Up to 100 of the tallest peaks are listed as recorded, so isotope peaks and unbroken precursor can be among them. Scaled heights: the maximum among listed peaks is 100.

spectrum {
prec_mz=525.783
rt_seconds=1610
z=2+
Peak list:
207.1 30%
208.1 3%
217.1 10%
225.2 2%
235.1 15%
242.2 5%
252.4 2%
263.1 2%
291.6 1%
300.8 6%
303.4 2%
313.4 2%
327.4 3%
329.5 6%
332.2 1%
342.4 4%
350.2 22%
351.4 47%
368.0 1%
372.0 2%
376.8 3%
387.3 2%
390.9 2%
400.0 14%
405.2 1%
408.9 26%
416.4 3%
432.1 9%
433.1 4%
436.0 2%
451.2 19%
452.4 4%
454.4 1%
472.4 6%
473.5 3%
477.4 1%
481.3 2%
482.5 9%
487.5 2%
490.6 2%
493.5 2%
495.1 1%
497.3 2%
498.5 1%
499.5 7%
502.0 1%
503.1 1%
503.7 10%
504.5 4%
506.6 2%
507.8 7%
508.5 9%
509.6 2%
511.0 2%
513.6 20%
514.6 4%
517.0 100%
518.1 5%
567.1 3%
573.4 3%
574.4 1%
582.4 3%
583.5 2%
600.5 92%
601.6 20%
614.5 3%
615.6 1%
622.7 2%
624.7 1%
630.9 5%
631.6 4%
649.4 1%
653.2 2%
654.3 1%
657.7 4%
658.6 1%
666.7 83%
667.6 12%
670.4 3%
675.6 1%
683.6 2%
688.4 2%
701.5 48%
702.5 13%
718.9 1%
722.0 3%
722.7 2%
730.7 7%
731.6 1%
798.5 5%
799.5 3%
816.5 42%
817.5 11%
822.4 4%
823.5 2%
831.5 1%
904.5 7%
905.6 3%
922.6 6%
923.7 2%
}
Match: SFDTPSLRK
Confidence: confident, 99%
Modified residues: none; Chemical formula: C46H75N13O15; Monoisotopic mass: 1049.5506 Da; Intensity explained: 63%; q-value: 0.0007; Order taken from the database: P5-S6
Peaks accounted for: y2 = 303.4, y3 = 416.4, y5 = 600.5, y5++ = 300.8, y6 = 701.5, y6++ = 351.4, y7 = 816.5, y7++ = 408.9, y8++ = 482.5, b2 = 235.1, b3 = 350.2, b4 = 451.2, b8 = 904.5, y5-H2O = 582.4, y7-H2O = 798.5, y7-H2O++ = 400.0, b2-H2O = 217.1, a2 = 207.1, precursor-H2O++ = 517.0, b4 isotope = 452.4, y5 isotope = 601.6, y6 isotope = 702.5, y7 isotope = 817.5, b8 isotope = 905.6

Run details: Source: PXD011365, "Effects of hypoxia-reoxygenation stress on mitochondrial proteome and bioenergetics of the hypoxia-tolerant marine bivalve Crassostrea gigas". The sample was obtained from Magallana gigas. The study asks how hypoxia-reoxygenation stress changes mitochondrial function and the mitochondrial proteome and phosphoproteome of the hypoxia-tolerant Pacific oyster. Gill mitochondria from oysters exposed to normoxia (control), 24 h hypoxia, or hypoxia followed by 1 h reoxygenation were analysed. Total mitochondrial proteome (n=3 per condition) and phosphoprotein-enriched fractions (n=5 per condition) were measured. Recorded for this sample: material: gill mitochondria. Proteolysis was carried out with trypsin. Fragmentation was done with CID. Fragment masses are of low resolution, good to about 0.5 m/z.